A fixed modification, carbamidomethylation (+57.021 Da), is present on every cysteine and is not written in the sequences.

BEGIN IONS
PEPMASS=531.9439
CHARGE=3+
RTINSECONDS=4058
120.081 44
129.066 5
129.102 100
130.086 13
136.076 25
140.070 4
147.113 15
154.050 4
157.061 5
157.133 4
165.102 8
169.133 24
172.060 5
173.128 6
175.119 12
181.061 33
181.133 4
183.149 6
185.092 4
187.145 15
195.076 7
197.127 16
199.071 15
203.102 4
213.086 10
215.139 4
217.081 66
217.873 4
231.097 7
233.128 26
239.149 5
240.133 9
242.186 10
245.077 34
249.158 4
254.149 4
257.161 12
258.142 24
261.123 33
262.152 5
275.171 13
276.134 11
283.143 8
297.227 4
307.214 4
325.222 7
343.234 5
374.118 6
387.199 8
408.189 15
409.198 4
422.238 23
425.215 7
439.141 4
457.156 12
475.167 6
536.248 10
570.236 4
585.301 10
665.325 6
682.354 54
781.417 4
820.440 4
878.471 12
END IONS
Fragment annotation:
mz,ion
120.081,immonium F
129.102,y1-18
130.086,y1-17
136.076,immonium Y
147.113,y1
169.133,int PV-28
187.145,int TL-28
197.127,int PV
203.102,int ET-28
213.086,int ET-18
215.139,int TL
217.081,a2
231.097,int ET
233.128,int PY-28
242.186,int LK
245.077,b2
257.161,y2-18
258.142,y2-17
261.123,int PY
275.171,y2
276.134,int FQ
325.222,int KPV
343.234,int TLK
374.118,b3
408.189,int PYF
422.238,y3
457.156,b4-18
475.167,b4
536.248,int PYFQ
570.236,b5-18
585.301,y4
665.325,y5-17
682.354,y5
781.417,y6
878.471,y7
Best candidate: DEETLKPVPYFQK
Match confidence: high, 99%
Modifications: none | Elemental formula: C74H112N16O23 | Monoisotopic mass: 1592.8086 Da | Precursor error: +0.8 ppm | Explained intensity: 78% | Protein match: Uracil phosphoribosyltransferase (upp, B4EY88) | Species: Proteus mirabilis | Observed mass: 1592.810 Da | Stretches of unproven order: D1-E2, L5-K6

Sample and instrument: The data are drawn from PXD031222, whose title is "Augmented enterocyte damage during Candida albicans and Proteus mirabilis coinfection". The study's record names Candida albicans and Proteus mirabilis HI4320. Sample conditions: strain: HI4320; medium: KBM cell culture medium; treatment: none (unconditioned medium); time: 5 h. Proteins were cut into peptides with trypsin. Instrument of acquisition: Q Exactive HF.